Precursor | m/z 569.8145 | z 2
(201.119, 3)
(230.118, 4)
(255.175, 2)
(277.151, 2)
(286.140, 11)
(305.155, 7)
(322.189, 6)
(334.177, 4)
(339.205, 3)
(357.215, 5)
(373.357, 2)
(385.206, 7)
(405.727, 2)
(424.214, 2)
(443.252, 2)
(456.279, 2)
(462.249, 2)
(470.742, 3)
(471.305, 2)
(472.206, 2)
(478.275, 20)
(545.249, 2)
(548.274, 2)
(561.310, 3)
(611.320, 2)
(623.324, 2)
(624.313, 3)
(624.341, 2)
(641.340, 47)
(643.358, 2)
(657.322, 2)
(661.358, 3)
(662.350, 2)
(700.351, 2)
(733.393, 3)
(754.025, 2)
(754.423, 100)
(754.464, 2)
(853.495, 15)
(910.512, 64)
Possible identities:
* DIGVLYGVFR - 0.99
Explained intensity: 85%
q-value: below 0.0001
From protein: Xylan alpha-1,2-glucuronidase (CCNA_02902, A0A0H3CDD7)
Order not shown by the fragments: D1-I2, G7-V8, F9-R10
Interpreted peaks:
mz,ion
286.14,b3+
305.16,y2-NH3+
322.19,y2+
334.18,LYG internal
357.22,a4+
385.21,b4+
478.28,y4+
561.31,prec-NH3++
624.31,y5-NH3+
641.34,y5+
661.36,b6+
754.42,y6+
853.50,y7+
910.51,y8+

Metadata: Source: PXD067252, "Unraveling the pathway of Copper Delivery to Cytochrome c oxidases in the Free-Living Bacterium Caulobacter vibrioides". Material from Caulobacter vibrioides NA1000 was analysed. The sample: strain: NA1000; material: whole cells. The proteins underwent trypsin digestion. Which instrument? timsTOF Pro.